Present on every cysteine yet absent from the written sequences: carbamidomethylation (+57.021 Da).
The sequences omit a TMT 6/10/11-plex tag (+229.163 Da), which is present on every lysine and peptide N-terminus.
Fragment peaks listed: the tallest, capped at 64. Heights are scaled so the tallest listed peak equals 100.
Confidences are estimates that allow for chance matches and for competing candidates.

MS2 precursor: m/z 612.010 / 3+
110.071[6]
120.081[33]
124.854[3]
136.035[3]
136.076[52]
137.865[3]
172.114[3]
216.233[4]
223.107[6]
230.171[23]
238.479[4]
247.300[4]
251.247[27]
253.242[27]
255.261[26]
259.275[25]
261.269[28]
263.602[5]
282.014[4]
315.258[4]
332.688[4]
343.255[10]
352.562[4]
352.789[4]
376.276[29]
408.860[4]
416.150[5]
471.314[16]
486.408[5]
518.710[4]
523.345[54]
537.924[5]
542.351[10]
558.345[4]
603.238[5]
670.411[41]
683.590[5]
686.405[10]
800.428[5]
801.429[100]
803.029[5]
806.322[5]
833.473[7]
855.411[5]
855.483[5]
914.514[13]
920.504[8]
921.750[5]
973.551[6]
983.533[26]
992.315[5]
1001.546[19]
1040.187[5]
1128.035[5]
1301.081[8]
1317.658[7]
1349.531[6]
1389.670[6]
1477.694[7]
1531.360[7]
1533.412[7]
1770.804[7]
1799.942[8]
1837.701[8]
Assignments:
immonium F 120.081
immonium Y 136.076
cleaved tag 230.171
a1 315.258
b1 343.255
y1 376.276
b2 471.314
y2 523.345
b3 542.351
y3 670.411
b5 686.405
b6 801.429
y4 833.473
b7 914.514
y5 920.504
a8 973.551
b8-H2O 983.533
b8 1001.546
Leading candidate: LQASGDLSYFFK (confidence 0.99)
Molecular formula: C81[13C]8H134N16[15N]2O23
Calculated mass: 1833.0078 Da
Share of listed intensity explained: 57%
Bond coverage: 10 of 11
Species: Mytilus galloprovincialis
Measured neutral mass: 1833.008 Da
Residues whose order the peaks leave open: S4-G5

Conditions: The analysed material came from Mytilus galloprovincialis. Recorded for this sample: run type: fraction series; material: gills; mixed conditions: control, solvent control (acetone) and TDCPP 10 µg/L at 7 and 28 days; extract: high pH reversed-phase peptide fraction; fraction: fraction 7. Digested with trypsin. Note that the instrument was LTQ Orbitrap Elite.